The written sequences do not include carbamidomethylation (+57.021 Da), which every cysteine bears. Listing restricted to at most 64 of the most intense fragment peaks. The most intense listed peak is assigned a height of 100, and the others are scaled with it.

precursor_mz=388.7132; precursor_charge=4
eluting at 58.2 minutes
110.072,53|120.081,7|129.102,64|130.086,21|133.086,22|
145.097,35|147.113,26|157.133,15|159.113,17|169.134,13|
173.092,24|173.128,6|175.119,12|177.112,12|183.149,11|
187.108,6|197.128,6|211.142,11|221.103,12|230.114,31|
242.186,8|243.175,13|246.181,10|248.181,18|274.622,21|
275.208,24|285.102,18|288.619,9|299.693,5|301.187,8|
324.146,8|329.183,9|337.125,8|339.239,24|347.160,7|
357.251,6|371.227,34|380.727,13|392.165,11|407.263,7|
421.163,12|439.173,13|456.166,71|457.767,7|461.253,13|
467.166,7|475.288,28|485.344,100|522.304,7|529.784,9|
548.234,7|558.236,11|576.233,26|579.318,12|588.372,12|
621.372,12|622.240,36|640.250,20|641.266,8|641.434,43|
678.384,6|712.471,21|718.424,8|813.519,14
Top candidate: M(ox)HGGGPSVTAGVPLKK (confidence 0.99)
Monoisotopic mass: 1550.8239 Da
Explained intensity: 64%
Bonds covered: 9 of 15
Taxon: Homo sapiens
Observed mass: 1550.824 Da
Annotation:
| m/z | ion |
|---|---|
| 110.072 | imm. H |
| 129.102 | y(1)-H2O |
| 130.086 | y(1)-NH3 |
| 145.097 | internal-TA-CO |
| 147.113 | y(1) |
| 159.113 | internal-SV-CO |
| 169.134 | internal-VP-CO |
| 173.092 | internal-TA |
| 183.149 | internal-PL-CO |
| 187.108 | internal-SV |
| 197.128 | internal-VP |
| 211.142 | internal-PL |
| 221.103 | b(2)-CH4SO |
| 230.114 | internal-TAG |
| 242.186 | internal-LK |
| 243.175 | y(4)++ |
| 275.208 | y(2) |
| 285.102 | b(2) |
| 329.183 | internal-VTAG |
| 339.239 | internal-PLK |
| 392.165 | b(5)-CH4SO |
| 407.263 | y(8)++ |
| 456.166 | b(5) |
| 485.344 | y(4) |
| 622.240 | b(7)-H2O |
| 640.250 | b(7) |
| 641.434 | y(6) |
| 712.471 | y(7) |
| 813.519 | y(8) |

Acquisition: Taxonomy: Homo sapiens. Sample conditions: strain: HEK293T; material: cells; method: Q Exactive, data-dependent MS/MS. The peptides result from digestion with trypsin. Fragmentation technique: HCD.